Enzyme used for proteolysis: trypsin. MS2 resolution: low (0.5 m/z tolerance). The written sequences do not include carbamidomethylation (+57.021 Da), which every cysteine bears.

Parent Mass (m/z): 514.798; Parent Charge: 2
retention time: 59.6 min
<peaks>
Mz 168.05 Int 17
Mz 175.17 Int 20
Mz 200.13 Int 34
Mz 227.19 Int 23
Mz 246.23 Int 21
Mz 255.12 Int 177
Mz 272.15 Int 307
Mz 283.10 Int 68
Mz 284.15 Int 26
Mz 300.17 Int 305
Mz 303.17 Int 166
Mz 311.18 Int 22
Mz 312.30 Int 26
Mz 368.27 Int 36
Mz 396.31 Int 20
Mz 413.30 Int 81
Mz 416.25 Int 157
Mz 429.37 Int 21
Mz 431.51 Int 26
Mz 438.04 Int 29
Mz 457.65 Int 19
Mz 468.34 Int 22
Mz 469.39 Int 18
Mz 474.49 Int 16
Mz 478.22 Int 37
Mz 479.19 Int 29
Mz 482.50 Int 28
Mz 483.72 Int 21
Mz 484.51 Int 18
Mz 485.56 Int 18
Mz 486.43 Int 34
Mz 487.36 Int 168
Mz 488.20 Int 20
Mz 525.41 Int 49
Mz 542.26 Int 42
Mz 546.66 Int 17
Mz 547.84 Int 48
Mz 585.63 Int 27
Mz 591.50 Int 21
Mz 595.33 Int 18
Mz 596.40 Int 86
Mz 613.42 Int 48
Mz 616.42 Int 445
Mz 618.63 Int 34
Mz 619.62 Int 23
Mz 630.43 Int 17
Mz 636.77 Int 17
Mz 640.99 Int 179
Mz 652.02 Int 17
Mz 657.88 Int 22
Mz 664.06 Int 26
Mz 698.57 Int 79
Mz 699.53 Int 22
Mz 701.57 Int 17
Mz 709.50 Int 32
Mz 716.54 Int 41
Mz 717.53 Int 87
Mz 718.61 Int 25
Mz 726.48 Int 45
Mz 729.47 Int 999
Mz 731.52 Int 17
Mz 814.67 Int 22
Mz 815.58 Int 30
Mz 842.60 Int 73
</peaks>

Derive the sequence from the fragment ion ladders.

For precursor m/z 514.798 and charge 2+: neutral mass 1027.581 Da.

Beginning at water plus a proton (19.018), read the y ions from the C-terminus:
y1 175.17: +156.15 = R
y2 246.23: +71.06 = A
y3 303.17: +56.94 = G
y4 416.25: +113.08 = L/I
y5 487.36: +71.11 = A
y6 616.42: +129.06 = E
y7 729.47: +113.05 = L/I
y8 842.60: +113.13 = L/I
Subtracting the last y ion from MH+: 185.99 = W

b series (read from the N-terminus; start 1.007, a proton):
b2 300.17: +299.16 = a gap that may be L/I + W (this step gives no order)
b3 413.30: +113.13 = L/I
b4 542.26: +128.96 = E
b5 613.42: +71.16 = A
b6 726.48: +113.06 = L/I
From the end of the b ladder to the whole peptide (MH+, less water): 284.10 = a gap that may be F + H, or H + M(+15.99), or K/Q + R (this step gives no order)

The matched sequence, WLIEAIGAR, has a theoretical mass of 1027.581 Da. Caveat: nothing in these steps tells L from I.

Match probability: 99%
Marked peaks: 729.47: y7 | 616.42: y6 | 272.15: a2 | 300.17: b2 | 487.36: y5 | 303.17: y3 | 416.25: y4 | 596.40: b5-NH3 | 413.30: b3 | 842.60: y8 | 613.42: b5 | 726.48: b6 | 542.26: b4 | 246.23: y2 | 175.17: y1 | 488.20: y5 isotope | 595.33: b5-H2O